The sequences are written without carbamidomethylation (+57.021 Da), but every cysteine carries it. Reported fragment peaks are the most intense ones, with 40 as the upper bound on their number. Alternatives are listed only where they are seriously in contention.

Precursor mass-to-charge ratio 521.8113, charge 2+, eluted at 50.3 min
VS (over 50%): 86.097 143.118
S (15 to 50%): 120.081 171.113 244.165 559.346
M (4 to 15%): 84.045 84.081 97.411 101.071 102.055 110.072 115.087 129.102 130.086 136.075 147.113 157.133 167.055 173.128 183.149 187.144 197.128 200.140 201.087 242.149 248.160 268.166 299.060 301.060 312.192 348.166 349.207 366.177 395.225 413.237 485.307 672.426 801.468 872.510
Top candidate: GLAEIPLTTK (secure)
Modifications: none
Chemical formula: C47H83N11O15
Theoretical neutral mass: 1041.6070 Da
Mass error: +1.0 ppm
Neutral mass: 1041.608 Da
Fragment ions:
- 84.05: E-H2O immonium
- 84.08: K-NH3 immonium
- 86.10: L/I immonium
- 102.06: E immonium
- 129.10: y1-H2O
- 130.09: y1-NH3
- 143.12: a2
- 147.11: y1
- 171.11: b2
- 201.09: int AE
- 242.15: b3
- 248.16: y2
- 312.19: int PLT
- 349.21: y3
- 413.24: int PLTT
- 559.35: y5
- 672.43: y6
- 801.47: y7
- 872.51: y8

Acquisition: Digest: trypsin. Run on Q Exactive, fragmented with HCD.